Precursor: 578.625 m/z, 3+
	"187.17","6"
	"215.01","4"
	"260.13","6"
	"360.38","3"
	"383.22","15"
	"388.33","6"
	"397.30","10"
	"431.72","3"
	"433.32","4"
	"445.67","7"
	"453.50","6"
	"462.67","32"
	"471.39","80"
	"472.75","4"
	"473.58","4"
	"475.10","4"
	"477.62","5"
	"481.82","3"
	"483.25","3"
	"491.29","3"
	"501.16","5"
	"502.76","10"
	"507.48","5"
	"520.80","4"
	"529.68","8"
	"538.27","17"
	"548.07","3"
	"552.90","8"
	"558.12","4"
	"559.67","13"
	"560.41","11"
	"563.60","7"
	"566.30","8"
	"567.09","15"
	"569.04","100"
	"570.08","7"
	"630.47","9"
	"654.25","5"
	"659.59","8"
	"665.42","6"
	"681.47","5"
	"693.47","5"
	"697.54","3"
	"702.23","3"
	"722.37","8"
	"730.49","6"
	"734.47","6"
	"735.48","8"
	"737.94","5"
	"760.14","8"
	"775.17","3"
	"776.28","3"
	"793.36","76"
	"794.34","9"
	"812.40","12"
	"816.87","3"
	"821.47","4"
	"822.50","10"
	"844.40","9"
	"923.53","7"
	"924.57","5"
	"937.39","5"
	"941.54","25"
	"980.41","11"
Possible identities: {"SNHAGYYPNATNIALK": "very strong, 99%"}
Mods: none; Molecular formula: C77H116N22O24; Backbone bonds with an ion: 6 of 15; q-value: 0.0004; Order not shown by the fragments: S1-Y6, T11-A14, L15-K16
Fragment ions:
y2: 260.13
b7++: 397.30
y9++: 471.39
b9++: 502.76
b10-H2O++ or b10-NH3++: 529.68
b10++: 538.27
y10++: 552.90
b6: 630.47
y6: 659.59
y7: 730.49
b14++: 737.94
b7: 793.36
y8: 844.40
y9: 941.54

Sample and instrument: Species listed for the study: Acetobacterium wieringae and Anaerotignum neopropionicum DSM 3847. The study asks how a synthetic co-culture of the carboxydotrophic acetogen Acetobacterium wieringae strain JM and the propionigenic Anaerotignum neopropionicum converts carbon monoxide into propionate. Co-cultures grown on CO with acetate were sampled for proteomics at the acetogenic phase (day 4) and at later propionigenic phases (days 11 and 15); gel lanes were cut into slices and measured separately. Experimental condition: strain: Acetobacterium wieringae strain JM + Anaerotignum neopropionicum DSM 3847; material: cell pellet; treatment: carbon monoxide with 20 mM acetate; medium: basal medium with 1 mM formate, 0.1 g/L yeast extract, 20 mM acetate, CO/N2/CO2 (50:30:20) headspace; time: day 15; extract: SDS lysate, in-gel trypsin digest; fraction: gel slice 2. The digest was prepared with trypsin. Acquisition: CID on LTQ Orbitrap. Fragments were measured at unit resolution, so match them within 0.5 m/z.